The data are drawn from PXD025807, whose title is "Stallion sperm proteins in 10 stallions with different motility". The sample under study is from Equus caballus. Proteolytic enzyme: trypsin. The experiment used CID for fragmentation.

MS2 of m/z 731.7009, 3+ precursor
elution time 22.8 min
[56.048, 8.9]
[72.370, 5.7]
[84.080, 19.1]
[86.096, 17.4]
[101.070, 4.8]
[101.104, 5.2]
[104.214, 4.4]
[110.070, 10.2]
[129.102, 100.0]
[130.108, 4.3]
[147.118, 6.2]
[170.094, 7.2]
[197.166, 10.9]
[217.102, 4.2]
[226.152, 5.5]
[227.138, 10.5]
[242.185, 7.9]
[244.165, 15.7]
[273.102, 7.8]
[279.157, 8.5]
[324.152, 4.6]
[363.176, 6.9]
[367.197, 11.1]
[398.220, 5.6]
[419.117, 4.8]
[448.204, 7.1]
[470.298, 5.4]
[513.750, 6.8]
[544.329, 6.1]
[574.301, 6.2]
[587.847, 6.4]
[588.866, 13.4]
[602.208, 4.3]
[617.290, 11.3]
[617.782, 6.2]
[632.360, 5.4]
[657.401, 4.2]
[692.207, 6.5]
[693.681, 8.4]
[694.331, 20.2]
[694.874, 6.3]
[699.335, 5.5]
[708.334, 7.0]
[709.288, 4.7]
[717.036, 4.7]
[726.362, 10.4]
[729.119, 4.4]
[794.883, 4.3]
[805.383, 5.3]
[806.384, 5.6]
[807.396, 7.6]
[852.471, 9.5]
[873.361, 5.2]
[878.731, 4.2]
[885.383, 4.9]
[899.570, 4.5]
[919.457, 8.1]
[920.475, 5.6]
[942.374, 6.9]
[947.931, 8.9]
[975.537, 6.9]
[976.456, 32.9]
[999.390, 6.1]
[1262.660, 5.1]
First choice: LKGEMMDLQHGSLFFNTPK (prob. 90%)
PTMs: none; Error: +2.3 ppm; Intensity explained: 42%; Protein match: L-lactate dehydrogenase (LDHC, A0A5F5PIH4); Position in protein: 58-76; Taxon: Equus caballus; Order taken from the database: L1-K2, E4-D7, L8-Q9, H10-T17, P18-K19
Marked peaks:
[56.048, 8.9] (unassigned)
[72.370, 5.7] (unassigned)
[84.080, 19.1] (imm(K-NH3))
[86.096, 17.4] (imm(L/I))
[101.070, 4.8] (imm(Q))
[101.104, 5.2] (unassigned)
[104.214, 4.4] (unassigned)
[110.070, 10.2] (imm(H))
[129.102, 100.0] (y1-H2O)
[130.108, 4.3] (unassigned)
[147.118, 6.2] (unassigned)
[170.094, 7.2] (unassigned)
[197.166, 10.9] (unassigned)
[217.102, 4.2] (unassigned)
[226.152, 5.5] (y2-H2O)
[227.138, 10.5] (y2-NH3)
[242.185, 7.9] (b2)
[244.165, 15.7] (y2)
[273.102, 7.8] (unassigned)
[279.157, 8.5] (unassigned)
[324.152, 4.6] (unassigned)
[363.176, 6.9] (unassigned)
[367.197, 11.1] (unassigned)
[398.220, 5.6] (unassigned)
[419.117, 4.8] (unassigned)
[448.204, 7.1] (unassigned)
[470.298, 5.4] (unassigned)
[513.750, 6.8] (unassigned)
[544.329, 6.1] (unassigned)
[574.301, 6.2] (y10++)
[587.847, 6.4] (unassigned)
[588.866, 13.4] (unassigned)
[602.208, 4.3] (unassigned)
[617.290, 11.3] (unassigned)
[617.782, 6.2] (unassigned)
[632.360, 5.4] (unassigned)
[657.401, 4.2] (unassigned)
[692.207, 6.5] (unassigned)
[693.681, 8.4] (unassigned)
[694.331, 20.2] (unassigned)
[694.874, 6.3] (y12++)
[699.335, 5.5] (unassigned)
[708.334, 7.0] (unassigned)
[709.288, 4.7] (unassigned)
[717.036, 4.7] (unassigned)
[726.362, 10.4] (unassigned)
[729.119, 4.4] (unassigned)
[794.883, 4.3] (unassigned)
[805.383, 5.3] (unassigned)
[806.384, 5.6] (unassigned)
[807.396, 7.6] (unassigned)
[852.471, 9.5] (unassigned)
[873.361, 5.2] (unassigned)
[878.731, 4.2] (unassigned)
[885.383, 4.9] (unassigned)
[899.570, 4.5] (unassigned)
[919.457, 8.1] (unassigned)
[920.475, 5.6] (unassigned)
[942.374, 6.9] (unassigned)
[947.931, 8.9] (y16++)
[975.537, 6.9] (unassigned)
[976.456, 32.9] (y17++)
[999.390, 6.1] (unassigned)
[1262.660, 5.1] (unassigned)